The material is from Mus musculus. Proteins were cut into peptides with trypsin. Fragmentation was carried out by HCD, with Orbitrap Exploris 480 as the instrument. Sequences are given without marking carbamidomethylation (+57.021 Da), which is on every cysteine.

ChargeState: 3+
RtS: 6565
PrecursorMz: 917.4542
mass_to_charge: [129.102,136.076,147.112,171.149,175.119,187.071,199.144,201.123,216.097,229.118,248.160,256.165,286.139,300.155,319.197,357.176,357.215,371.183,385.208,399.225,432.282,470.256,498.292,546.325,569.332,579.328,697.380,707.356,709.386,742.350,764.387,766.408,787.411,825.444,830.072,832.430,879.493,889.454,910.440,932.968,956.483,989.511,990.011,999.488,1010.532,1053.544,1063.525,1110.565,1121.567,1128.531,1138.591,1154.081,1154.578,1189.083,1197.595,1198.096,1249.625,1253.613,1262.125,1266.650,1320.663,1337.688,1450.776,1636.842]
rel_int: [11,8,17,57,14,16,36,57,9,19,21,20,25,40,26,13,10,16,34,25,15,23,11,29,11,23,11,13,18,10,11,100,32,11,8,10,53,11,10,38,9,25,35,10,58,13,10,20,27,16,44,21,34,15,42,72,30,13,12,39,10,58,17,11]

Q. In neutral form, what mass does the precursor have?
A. Neutral mass = 3 × (m/z − 1.00728) = 2749.341 Da.

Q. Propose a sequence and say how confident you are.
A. DLQSSNQLSNHISSLFREDQIYR
Confidence: confident, 99%

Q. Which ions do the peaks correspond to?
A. 136.076 -> Y immonium; 175.119 -> y1; 201.123 -> a2; 229.118 -> b2; 357.176 -> b3; 579.328 -> y4; 707.356 -> y11++; 832.430 -> y13++; 889.454 -> y14++; 932.968 -> y15++; 989.511 -> y16++; 990.011 -> y16++ M+1; 1053.544 -> y17++; 1110.565 -> y18++; 1154.081 -> y19++; 1154.578 -> y19++ M+1; 1189.083 -> y20-NH3++; 1197.595 -> y20++; 1198.096 -> b21-H2O++
Likely interfering peptide: VVGELAQQMIGYNLATK/2 at m/z 917.99, with 147.112 -> y1; 199.144 -> b2; 248.160 -> y2; 256.165 -> b3; 319.197 -> y3; 385.208 -> b4; 432.282 -> y4; 498.292 -> b5; 546.325 -> y5; 569.332 -> b6; 709.386 -> y6; 766.408 -> y7; 825.444 -> b8; 879.493 -> y8; 956.483 -> b9; 1010.532 -> y9; 1138.591 -> y10; 1266.650 -> y11; 1337.688 -> y12; 1450.776 -> y13; 1636.842 -> y15